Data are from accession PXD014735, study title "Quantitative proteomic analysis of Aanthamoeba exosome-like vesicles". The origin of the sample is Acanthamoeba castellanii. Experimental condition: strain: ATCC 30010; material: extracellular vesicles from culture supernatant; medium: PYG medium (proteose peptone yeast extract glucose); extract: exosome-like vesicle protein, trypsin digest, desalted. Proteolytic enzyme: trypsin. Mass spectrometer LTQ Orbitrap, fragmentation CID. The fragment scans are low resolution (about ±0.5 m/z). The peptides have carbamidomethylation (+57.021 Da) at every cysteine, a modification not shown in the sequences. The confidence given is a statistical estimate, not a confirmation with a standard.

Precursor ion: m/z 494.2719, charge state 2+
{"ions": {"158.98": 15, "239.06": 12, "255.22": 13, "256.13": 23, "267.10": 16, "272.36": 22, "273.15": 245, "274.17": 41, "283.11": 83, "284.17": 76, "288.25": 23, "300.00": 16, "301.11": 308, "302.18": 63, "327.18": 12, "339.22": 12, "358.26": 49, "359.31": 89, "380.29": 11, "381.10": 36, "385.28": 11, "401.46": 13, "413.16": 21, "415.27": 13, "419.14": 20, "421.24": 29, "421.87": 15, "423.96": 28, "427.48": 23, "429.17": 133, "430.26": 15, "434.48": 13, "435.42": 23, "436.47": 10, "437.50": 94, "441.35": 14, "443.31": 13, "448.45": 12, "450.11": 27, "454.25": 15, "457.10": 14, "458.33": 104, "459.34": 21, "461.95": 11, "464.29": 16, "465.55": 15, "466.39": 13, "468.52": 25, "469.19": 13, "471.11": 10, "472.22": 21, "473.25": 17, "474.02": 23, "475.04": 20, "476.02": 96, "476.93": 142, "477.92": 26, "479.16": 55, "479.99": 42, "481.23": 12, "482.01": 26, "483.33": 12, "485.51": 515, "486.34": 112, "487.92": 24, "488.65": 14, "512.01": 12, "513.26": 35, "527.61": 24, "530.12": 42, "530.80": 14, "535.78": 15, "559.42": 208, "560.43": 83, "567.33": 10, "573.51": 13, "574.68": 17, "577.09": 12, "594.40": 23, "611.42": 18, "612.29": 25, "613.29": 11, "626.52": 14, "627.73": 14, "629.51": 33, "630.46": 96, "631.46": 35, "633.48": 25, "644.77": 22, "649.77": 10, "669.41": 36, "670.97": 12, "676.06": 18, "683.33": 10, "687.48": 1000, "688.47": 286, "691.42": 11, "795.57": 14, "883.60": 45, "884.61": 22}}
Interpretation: NWGATVALR (99%)
Formula: C44H70N14O12 | Explained intensity: 66% | Backbone bonds with an ion: 7 of 8 | Species: Acanthamoeba castellanii | Precursor neutral mass: 986.529 Da | Termini: one end was not made by the enzyme | Stretches of unproven order: L8-R9
Interpreted peaks:
- 288.25: y2
- 359.31: y3
- 458.33: y4
- 559.42: y5
- 630.46: y6
- 687.48: y7
- 437.50: y8^2
- 301.11: b2
- 358.26: b3
- 429.17: b4
- 629.51: b6
- 669.41: y7-18
- 283.11: b2-18
- 513.26: b5-17
- 612.29: b6-17
- 273.15: a2
- 485.51: precursor-18^2
- 430.26: b4 M+1
- 459.34: y4 M+1
- 560.43: y5 M+1
- 613.29: b6-17 M+1
- 631.46: y6 M+1
- 688.47: y7 M+1